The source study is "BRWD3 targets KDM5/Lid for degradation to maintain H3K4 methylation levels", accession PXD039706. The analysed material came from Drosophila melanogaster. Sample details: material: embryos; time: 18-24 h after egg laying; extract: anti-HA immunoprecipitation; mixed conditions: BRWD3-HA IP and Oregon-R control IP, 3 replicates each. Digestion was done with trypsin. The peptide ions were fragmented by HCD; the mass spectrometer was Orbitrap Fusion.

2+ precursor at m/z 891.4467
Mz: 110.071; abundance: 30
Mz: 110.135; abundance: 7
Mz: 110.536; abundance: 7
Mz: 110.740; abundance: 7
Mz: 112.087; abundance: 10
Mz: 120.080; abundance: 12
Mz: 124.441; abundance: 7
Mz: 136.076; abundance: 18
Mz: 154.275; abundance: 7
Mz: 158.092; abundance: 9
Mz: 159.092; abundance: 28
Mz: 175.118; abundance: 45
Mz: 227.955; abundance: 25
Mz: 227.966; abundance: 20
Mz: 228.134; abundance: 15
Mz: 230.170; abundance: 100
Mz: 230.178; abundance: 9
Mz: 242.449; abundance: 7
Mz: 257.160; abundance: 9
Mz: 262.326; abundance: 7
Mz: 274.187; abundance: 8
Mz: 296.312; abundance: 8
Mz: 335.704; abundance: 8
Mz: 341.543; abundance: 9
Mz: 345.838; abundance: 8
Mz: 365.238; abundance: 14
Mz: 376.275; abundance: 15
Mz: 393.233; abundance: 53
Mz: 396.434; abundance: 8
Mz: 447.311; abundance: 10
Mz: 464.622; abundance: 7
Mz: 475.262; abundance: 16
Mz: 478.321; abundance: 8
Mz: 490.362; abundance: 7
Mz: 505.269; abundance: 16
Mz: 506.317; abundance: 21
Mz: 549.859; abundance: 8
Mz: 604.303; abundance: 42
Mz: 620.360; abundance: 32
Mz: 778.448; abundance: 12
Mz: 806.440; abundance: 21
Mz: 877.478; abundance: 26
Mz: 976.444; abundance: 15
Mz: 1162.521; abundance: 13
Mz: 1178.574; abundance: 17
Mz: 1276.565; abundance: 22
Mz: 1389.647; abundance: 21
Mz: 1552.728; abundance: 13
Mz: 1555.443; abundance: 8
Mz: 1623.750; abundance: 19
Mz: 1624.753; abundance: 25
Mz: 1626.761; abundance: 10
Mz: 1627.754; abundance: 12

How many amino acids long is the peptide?
The peptide has 12 residues.

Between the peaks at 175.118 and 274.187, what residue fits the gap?
Gap 99.069: valine (V), residue mass 99.068.

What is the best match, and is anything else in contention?
(tmt)-YINWAWDESNVR, secure

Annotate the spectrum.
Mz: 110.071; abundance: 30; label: ?
Mz: 110.135; abundance: 7; label: ?
Mz: 110.536; abundance: 7; label: ?
Mz: 110.740; abundance: 7; label: ?
Mz: 112.087; abundance: 10; label: immonium R-NH3
Mz: 120.080; abundance: 12; label: ?
Mz: 124.441; abundance: 7; label: ?
Mz: 136.076; abundance: 18; label: immonium Y
Mz: 154.275; abundance: 7; label: ?
Mz: 158.092; abundance: 9; label: y1-NH3
Mz: 159.092; abundance: 28; label: immonium W
Mz: 175.118; abundance: 45; label: y1
Mz: 227.955; abundance: 25; label: ?
Mz: 227.966; abundance: 20; label: ?
Mz: 228.134; abundance: 15; label: internal-IN
Mz: 230.170; abundance: 100; label: cleaved tag
Mz: 230.178; abundance: 9; label: ?
Mz: 242.449; abundance: 7; label: ?
Mz: 257.160; abundance: 9; label: y2-NH3
Mz: 262.326; abundance: 7; label: ?
Mz: 274.187; abundance: 8; label: y2
Mz: 296.312; abundance: 8; label: ?
Mz: 335.704; abundance: 8; label: ?
Mz: 341.543; abundance: 9; label: ?
Mz: 345.838; abundance: 8; label: ?
Mz: 365.238; abundance: 14; label: a1
Mz: 376.275; abundance: 15; label: ?
Mz: 393.233; abundance: 53; label: b1
Mz: 396.434; abundance: 8; label: ?
Mz: 447.311; abundance: 10; label: ?
Mz: 464.622; abundance: 7; label: ?
Mz: 475.262; abundance: 16; label: y4
Mz: 478.321; abundance: 8; label: a2
Mz: 490.362; abundance: 7; label: ?
Mz: 505.269; abundance: 16; label: ?
Mz: 506.317; abundance: 21; label: b2
Mz: 549.859; abundance: 8; label: ?
Mz: 604.303; abundance: 42; label: y5
Mz: 620.360; abundance: 32; label: b3
Mz: 778.448; abundance: 12; label: a4
Mz: 806.440; abundance: 21; label: b4
Mz: 877.478; abundance: 26; label: b5
Mz: 976.444; abundance: 15; label: y8
Mz: 1162.521; abundance: 13; label: y9
Mz: 1178.574; abundance: 17; label: b7
Mz: 1276.565; abundance: 22; label: y10
Mz: 1389.647; abundance: 21; label: y11
Mz: 1552.728; abundance: 13; label: ?
Mz: 1555.443; abundance: 8; label: ?
Mz: 1623.750; abundance: 19; label: ?
Mz: 1624.753; abundance: 25; label: ?
Mz: 1626.761; abundance: 10; label: ?
Mz: 1627.754; abundance: 12; label: ?

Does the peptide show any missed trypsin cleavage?
None present.

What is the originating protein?
glutamyl aminopeptidase (CG8775, Q86P55), residues 906 to 917; it is shared, with other genes numbering 4.

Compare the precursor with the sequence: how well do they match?
theoretical_mz=891.4441; error=+3.0 ppm.